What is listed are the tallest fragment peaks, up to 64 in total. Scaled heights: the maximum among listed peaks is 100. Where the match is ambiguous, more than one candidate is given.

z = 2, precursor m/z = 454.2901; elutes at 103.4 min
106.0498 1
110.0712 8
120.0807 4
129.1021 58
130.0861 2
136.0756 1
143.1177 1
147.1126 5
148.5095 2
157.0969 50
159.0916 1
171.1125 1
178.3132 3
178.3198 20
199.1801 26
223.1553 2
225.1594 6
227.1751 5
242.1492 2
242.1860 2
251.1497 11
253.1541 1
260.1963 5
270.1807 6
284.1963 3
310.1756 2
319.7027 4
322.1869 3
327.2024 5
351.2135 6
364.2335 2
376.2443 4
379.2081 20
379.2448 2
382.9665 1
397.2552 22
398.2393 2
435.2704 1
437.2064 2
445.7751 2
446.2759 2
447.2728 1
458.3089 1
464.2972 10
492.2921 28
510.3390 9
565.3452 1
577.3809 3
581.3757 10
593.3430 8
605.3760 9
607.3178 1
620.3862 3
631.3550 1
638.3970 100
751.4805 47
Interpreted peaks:
147.1126	y1 +K
260.1963	y2 +L
397.2552	y3 +H
510.3390	y4 +I
581.3757	y5 +A
638.3970	y6 +G
319.7027	y6++
751.4805	y7 +L
376.2443	y7++
157.0969	b1 +(+43.01)-L
270.1807	b2 +L
327.2024	b3 +G
398.2393	b4 +A
130.0861	y1-NH3
379.2448	y3-H2O
129.1021	a1
242.1860	a2
445.7751	precursor-NH3++
143.1177	internal LG-CO
171.1125	internal LG
223.1553	internal IH-CO
242.1492	internal LGA
251.1497	internal IH
322.1869	internal AIH
364.2335	internal IHL
379.2081	internal GAIH
435.2704	internal AIHL
110.0712	imm(H)
446.2759	precursor-NH3++ isotope
Best candidate: (+43.01)-LLGAIHLK (prob. 0.85)
PTMs: carbamylation on the N-terminus | Molecular formula: C42H74N12O10 | Mass error: +0.6 ppm | Bonds covered: 7 of 7 | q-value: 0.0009 | Order not fixed by the main ion series: none

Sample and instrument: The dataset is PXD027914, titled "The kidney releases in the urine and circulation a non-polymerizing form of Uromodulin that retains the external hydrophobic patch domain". The digest was prepared with trypsin. The technique used to fragment the peptides was HCD.